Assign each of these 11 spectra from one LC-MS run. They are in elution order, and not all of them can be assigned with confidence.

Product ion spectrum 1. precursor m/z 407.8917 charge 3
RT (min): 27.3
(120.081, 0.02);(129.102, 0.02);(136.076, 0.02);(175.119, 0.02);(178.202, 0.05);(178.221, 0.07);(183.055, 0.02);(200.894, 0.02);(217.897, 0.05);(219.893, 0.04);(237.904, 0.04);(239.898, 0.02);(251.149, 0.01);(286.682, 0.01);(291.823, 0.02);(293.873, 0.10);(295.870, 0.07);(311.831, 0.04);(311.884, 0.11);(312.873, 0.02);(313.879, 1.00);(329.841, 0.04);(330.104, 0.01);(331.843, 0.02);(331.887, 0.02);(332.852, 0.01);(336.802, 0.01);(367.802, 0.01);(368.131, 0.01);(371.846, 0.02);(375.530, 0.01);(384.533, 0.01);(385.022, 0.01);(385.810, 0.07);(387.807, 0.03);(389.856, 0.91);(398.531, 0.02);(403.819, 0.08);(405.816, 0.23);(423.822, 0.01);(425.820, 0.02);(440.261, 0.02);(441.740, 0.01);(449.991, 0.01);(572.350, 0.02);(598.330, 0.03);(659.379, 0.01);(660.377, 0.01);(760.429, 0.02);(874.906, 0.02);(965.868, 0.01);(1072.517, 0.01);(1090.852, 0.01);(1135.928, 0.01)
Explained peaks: y(1) +R at 175.119, y(5) at 572.350, y(5)²⁺ at 286.682, y(6) +S at 659.379, y(7) +T at 760.429, immonium Y at 136.076
Rank 1: LGQYTSPTAKR (90%)
PTMs: none
Mass error: +1.6 ppm

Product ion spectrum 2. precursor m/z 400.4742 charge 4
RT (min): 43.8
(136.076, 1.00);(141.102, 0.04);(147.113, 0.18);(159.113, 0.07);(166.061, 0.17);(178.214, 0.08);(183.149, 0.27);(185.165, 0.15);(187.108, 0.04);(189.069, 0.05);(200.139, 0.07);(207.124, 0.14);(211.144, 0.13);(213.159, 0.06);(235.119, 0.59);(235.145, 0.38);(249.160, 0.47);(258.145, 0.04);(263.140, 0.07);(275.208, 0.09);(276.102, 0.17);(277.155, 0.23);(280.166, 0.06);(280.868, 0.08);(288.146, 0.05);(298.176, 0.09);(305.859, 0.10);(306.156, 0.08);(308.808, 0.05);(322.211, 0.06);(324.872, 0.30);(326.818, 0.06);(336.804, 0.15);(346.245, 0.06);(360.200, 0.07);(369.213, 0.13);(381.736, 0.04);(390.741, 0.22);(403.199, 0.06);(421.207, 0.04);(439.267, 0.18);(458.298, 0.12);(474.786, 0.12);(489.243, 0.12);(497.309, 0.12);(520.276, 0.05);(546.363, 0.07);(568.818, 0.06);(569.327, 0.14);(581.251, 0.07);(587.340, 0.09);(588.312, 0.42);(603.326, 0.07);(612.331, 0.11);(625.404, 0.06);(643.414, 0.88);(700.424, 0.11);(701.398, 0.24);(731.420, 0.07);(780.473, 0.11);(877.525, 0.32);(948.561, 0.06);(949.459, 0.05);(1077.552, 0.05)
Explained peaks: y(1) +K at 147.113, y(2) +K at 275.208, y(3) +A at 346.245, y(5) +SL at 546.363, y(6) +P at 643.414, y(6)²⁺ at 322.211, y(7) +H at 780.473, y(7)²⁺ at 390.741, y(8) +P at 877.525, y(8)²⁺ at 439.267, y(9) +A at 948.561, y(9)²⁺ at 474.786, y(11)²⁺ +GM at 568.818, y(12)²⁺ +S at 612.331, b(2) +IY at 277.155, b(5) +VSG at 520.276, y(6)-H2O at 625.404, y(7)-H2O²⁺ at 381.736, y(12)-H2O²⁺ at 603.326, a(2) at 249.160, internal-VS-CO at 159.113, internal-VS at 187.108, internal-GM at 189.069, internal-AK at 200.139, internal-PH-CO at 207.124, internal-PH at 235.119, internal-YV-CO at 235.145, internal-YV at 263.140, internal-SGM at 276.102, internal-PSL-H2O at 280.166, internal-PSL at 298.176, internal-APH at 306.156, internal-PSLA at 369.213, internal-PSLAK at 497.309, immonium Y at 136.076
Rank 1: IYVSGMAPHPSLAKK (99%)
PTMs: none
Mass error: +1.7 ppm

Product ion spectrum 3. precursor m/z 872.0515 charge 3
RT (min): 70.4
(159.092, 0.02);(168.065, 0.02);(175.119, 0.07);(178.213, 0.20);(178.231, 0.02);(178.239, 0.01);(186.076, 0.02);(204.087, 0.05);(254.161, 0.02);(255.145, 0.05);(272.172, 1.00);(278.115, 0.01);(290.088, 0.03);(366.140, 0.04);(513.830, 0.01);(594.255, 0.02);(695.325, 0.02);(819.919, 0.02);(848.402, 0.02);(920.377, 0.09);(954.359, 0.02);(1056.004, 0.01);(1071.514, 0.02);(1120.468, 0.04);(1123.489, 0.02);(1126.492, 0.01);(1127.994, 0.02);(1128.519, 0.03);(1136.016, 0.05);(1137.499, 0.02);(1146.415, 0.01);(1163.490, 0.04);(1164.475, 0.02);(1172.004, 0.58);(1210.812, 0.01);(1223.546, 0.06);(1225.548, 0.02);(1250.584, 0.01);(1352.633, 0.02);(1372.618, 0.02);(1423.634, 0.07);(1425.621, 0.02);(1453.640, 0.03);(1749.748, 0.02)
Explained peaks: y(1) +R at 175.119, y(2) +P at 272.172, y(19)²⁺ at 1250.584, b(2) +NY at 278.115, b(4) +C(cam)R at 594.255, b(7) +NPD at 920.377, b(9) +AE at 1120.468, b(11)²⁺ +IR at 695.325, b(18)²⁺ at 1172.004, y(2)-H2O at 254.161, y(2)-NH3 at 255.145, b(11)-NH3 at 1372.618, b(18)-NH3²⁺ at 1163.490, immonium W at 159.092
Rank 1: NYC(cam)RNPDAEIRPWC(cam)YTMDPR (90%)
PTMs: carbamidomethylation on C3 and carbamidomethylation on C14
Mass error: +0.6 ppm

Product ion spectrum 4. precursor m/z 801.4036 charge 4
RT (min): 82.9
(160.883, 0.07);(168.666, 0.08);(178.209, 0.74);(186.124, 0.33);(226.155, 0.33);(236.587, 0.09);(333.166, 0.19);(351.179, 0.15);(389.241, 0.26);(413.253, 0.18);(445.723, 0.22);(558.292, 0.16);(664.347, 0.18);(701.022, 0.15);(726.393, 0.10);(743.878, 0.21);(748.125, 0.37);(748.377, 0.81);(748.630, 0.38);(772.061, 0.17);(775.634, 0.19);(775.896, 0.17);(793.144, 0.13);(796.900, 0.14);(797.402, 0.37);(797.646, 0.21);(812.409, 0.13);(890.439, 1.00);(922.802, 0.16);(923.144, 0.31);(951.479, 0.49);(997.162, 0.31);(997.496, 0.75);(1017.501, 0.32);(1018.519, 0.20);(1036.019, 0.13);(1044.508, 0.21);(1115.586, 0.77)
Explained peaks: y(6) at 664.347, y(8) +PE at 890.439, y(8)²⁺ at 445.723, y(9) +K at 1018.519, y(10) +P at 1115.586, y(10)²⁺ at 558.292, y(25)³⁺ at 951.479, y(26)³⁺ +H at 997.162, y(26)⁴⁺ at 748.125, b(3) +NVH at 351.179, b(18)²⁺ at 1044.508, b(3)-H2O at 333.166, a(2) at 186.124, parent-H2O⁴⁺ at 796.900, y(26)⁴⁺ iso1 at 748.377, y(26)⁴⁺ iso2 at 748.630, y(26)³⁺ iso1 at 997.496
Rank 1: NVHSGSTFFRYYLQGAKMPKPEASFSPR (60%)

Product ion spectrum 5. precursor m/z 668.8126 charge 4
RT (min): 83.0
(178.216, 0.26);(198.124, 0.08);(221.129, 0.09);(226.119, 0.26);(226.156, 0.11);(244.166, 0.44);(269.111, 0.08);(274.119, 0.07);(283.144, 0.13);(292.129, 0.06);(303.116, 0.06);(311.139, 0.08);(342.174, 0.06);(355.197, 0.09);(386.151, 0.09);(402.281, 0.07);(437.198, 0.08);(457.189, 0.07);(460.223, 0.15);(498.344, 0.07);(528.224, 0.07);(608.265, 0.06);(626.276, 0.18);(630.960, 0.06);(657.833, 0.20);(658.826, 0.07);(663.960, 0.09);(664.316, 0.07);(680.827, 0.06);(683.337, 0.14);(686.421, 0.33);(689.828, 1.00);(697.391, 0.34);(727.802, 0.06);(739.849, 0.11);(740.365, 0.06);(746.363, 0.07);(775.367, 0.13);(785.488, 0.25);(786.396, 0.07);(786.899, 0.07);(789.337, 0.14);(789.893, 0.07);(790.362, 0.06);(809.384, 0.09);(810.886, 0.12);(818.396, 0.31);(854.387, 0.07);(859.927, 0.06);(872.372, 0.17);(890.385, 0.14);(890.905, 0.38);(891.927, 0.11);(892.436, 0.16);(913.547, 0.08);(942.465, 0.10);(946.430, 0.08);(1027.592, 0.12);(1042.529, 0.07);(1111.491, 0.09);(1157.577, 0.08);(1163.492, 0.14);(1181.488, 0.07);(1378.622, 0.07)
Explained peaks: y(3) +RVK at 402.281, y(9) at 1111.491, y(12) +PGL at 1378.622, y(12)²⁺ at 689.828, y(12)³⁺ at 460.223, y(13)²⁺ +L at 746.363, y(14)²⁺ +S at 789.893, y(15)²⁺ +G at 818.396, y(16)²⁺ +F at 891.927, y(17)²⁺ +T at 942.465, b(2) +MH at 269.111, b(6) at 626.276, b(7) +Y at 789.337, b(8) +T at 890.385, b(11) +FGS at 1181.488, y(12)-CH4SO²⁺ at 657.833, y(12)-H2O²⁺ at 680.827, y(15)-CH4SO²⁺ at 786.396, y(15)-H2O²⁺ at 809.384, y(16)-CH4SO²⁺ at 859.927, b(4)-H2O at 437.198, b(6)-H2O at 608.265, b(8)-H2O at 872.372, b(11)-H2O at 1163.492, parent-H2O⁴⁺ at 664.316, internal-FGS-H2O at 274.119, internal-FGS at 292.129, internal-GSLP at 355.197, y(15)-CH4SO²⁺ iso1 at 786.899, y(16)²⁺ iso1 at 892.436
Rank 1: MHSVNGYTFGSLPGLSM(ox)C(cam)AEDRVK (90%)
PTMs: oxidation on M17 and carbamidomethylation on C18
Mass error: +0.8 ppm
Probable second peptide in the scan: FYNQVSTPLLR [z=2] - b(2) at 311.139, y(4) at 498.344, y(6) at 686.421, y(7) at 785.488, y(8) at 913.547, y(9) at 1027.592

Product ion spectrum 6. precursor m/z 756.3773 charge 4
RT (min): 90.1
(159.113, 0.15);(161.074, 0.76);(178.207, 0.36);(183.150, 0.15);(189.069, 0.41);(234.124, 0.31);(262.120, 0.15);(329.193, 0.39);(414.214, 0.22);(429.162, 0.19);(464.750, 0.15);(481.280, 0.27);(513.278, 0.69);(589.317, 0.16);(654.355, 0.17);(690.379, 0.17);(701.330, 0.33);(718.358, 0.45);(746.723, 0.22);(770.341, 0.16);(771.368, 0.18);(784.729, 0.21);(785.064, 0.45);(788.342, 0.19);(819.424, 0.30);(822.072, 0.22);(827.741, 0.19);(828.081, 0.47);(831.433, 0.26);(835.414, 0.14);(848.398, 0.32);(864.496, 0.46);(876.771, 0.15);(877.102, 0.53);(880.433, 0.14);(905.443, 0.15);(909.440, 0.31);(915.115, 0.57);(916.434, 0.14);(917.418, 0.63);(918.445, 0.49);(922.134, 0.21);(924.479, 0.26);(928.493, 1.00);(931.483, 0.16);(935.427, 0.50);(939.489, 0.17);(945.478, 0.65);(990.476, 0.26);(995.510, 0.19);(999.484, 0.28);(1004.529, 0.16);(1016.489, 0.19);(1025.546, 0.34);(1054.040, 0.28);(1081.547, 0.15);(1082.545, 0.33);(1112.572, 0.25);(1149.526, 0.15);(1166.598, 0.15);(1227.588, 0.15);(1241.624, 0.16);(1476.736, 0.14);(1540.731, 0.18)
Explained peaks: y(3) +GPR at 329.193, y(5) +M(ox)L at 589.317, y(6) +E at 718.358, y(7) +L at 831.433, y(8) +P at 928.493, y(8)²⁺ at 464.750, y(9) +P at 1025.546, y(9)²⁺ at 513.278, y(10) +S at 1112.572, y(11) +D at 1227.588, y(14) +PSE at 1540.731, y(19)²⁺ at 1054.040, y(26)³⁺ at 945.478, b(2) +GM at 189.069, b(19)²⁺ at 999.484, y(6)-CH4SO at 654.355, y(6)-NH3 at 701.330, y(8)-CH4SO at 864.496, y(9)-CH4SO²⁺ at 481.280, y(14)-CH4SO at 1476.736, b(19)-H2O²⁺ at 990.476, a(2) at 161.074, internal-PSED at 429.162
Rank 1: GMADQDGLKPIIDKPSEDSPPLEM(ox)LGPR (90%)
PTMs: oxidation on M24
Mass error: +0.5 ppm

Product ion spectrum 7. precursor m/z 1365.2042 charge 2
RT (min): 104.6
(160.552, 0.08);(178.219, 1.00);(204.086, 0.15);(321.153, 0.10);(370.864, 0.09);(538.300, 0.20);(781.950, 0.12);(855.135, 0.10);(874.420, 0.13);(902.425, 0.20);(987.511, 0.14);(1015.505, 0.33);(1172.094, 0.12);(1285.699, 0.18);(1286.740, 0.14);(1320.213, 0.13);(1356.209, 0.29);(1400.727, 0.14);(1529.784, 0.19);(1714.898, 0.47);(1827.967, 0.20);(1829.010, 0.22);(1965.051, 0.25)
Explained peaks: y(4) at 538.300, y(11) at 1285.699, y(12) +D at 1400.727, y(13) +E at 1529.784, y(15) +GK at 1714.898, y(16) +L at 1827.967, y(17) +H at 1965.051, b(7) at 902.425, b(8) +L at 1015.505, a(7) at 874.420, a(8) at 987.511, parent-H2O²⁺ at 1356.209
Rank 1: VC(cam)KEFTHLGKEDFTSLSLVLYSR (90%)
PTMs: carbamidomethylation on C2
Mass error: +1.6 ppm

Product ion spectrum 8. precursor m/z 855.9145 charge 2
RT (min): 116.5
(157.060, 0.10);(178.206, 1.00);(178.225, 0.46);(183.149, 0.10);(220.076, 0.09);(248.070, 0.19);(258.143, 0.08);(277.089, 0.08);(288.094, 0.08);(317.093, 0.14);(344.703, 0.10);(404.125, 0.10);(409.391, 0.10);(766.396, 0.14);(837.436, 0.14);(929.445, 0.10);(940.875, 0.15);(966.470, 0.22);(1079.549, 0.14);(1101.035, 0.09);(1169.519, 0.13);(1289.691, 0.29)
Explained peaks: y(6) at 766.396, y(7) +A at 837.436, y(8) +E at 966.470, y(9) +L at 1079.549, y(11) +PL at 1289.691, b(2) +C(cam)S at 248.070, y(2)-NH3 at 258.143, b(3)-H2O at 317.093, b(4)-H2O at 404.125, a(2) at 220.076
Rank 1: C(cam)SSSPLLEAC(cam)AFLQK (90%)
PTMs: carbamidomethylation on C1 and carbamidomethylation on C10
Mass error: +1.6 ppm

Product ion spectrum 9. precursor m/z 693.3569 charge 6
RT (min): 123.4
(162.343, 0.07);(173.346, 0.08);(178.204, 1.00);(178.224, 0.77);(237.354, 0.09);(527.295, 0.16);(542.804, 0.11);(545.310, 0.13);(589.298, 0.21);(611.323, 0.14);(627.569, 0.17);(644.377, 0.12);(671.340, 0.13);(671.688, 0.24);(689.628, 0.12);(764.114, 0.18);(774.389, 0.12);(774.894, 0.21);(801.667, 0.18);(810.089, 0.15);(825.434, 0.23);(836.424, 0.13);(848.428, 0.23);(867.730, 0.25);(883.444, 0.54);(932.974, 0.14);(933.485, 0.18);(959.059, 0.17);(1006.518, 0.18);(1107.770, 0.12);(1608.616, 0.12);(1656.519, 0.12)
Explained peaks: y(10)²⁺ at 542.804, y(11)²⁺ +H at 611.323, y(13)²⁺ +YY at 774.389, y(15)²⁺ +AF at 883.444, y(15)³⁺ at 589.298, y(16)²⁺ +V at 932.974, y(17)²⁺ +F at 1006.518, y(17)³⁺ at 671.340, b(5) at 545.310, b(6) +V at 644.377, b(15)²⁺ at 825.434, b(5)-H2O at 527.295, y(13)²⁺ iso1 at 774.894
Rank 1: RTVTSVSVFVDHHLAPSFYFVAFYYHGDRPVANSLR (90%)
PTMs: none
Mass error: +1.5 ppm

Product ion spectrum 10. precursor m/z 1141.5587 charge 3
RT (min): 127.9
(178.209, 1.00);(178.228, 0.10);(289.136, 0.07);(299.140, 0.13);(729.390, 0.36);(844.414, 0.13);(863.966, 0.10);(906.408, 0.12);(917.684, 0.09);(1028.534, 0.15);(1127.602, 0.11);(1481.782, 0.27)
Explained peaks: y(7) at 729.390, y(8) +D at 844.414, y(10) +AL at 1028.534, y(11) +V at 1127.602, y(14) +PAW at 1481.782, a(2) at 299.140
Rank 1: YYYDGKDYIEFNKEIPAWVALDPAAQNTK (60%)

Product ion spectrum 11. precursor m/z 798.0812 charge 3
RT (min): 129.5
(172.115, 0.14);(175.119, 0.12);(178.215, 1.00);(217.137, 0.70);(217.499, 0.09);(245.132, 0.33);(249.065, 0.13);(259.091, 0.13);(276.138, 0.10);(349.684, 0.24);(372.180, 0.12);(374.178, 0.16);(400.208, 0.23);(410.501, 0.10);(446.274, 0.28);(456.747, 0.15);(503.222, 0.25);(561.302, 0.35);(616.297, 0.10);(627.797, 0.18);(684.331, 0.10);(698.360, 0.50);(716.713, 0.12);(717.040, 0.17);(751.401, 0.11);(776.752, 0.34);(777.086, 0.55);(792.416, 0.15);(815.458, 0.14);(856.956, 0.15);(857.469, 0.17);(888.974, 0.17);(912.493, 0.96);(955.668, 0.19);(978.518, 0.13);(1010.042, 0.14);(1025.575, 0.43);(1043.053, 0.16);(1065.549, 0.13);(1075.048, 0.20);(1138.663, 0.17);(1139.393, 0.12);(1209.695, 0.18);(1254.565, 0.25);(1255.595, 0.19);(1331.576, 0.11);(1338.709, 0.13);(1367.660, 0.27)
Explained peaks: y(1) +R at 175.119, y(4) +ASI at 446.274, y(5) +D at 561.302, y(6) +H at 698.360, y(6)²⁺ at 349.684, y(7)²⁺ +T at 400.208, y(8) +L at 912.493, y(8)²⁺ at 456.747, y(9) +I at 1025.575, y(10) +L at 1138.663, y(11) +A at 1209.695, y(13)²⁺ +YE at 751.401, y(14)²⁺ +K at 815.458, y(15)²⁺ +M(ox) at 888.974, y(17)²⁺ +EI at 1010.042, b(2) +ML at 245.132, b(3) +E at 374.178, b(4) +E at 503.222, b(5) +I at 616.297, b(10) at 1254.565, b(10)²⁺ at 627.797, b(11) +L at 1367.660, b(11)²⁺ at 684.331, y(18)-H2O²⁺ at 1065.549, a(2) at 217.137, parent-CH4SO³⁺ at 776.752, parent-NH3³⁺ at 792.416, internal-EE at 259.091, internal-M(ox)K at 276.138, internal-LEE at 372.180, parent-CH4SO³⁺ iso1 at 777.086
Rank 1: MLEEIM(ox)KYEALILTHDASIR (99%)
PTMs: oxidation on M6
Mass error: +1.7 ppm

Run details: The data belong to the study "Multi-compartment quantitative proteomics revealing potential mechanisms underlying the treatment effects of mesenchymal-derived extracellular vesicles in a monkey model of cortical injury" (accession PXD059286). The biological source of the sample is Macaca mulatta. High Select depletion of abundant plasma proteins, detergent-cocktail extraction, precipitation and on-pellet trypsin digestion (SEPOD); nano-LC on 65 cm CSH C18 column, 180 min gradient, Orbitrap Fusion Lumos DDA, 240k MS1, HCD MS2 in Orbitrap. Recorded for this sample: material: depleted plasma; health: cortical injury of primary motor cortex; time: 14 days after injury (before second infusion). Cleaved with trypsin. Fragmentation was carried out by HCD, with Orbitrap Fusion Lumos as the instrument.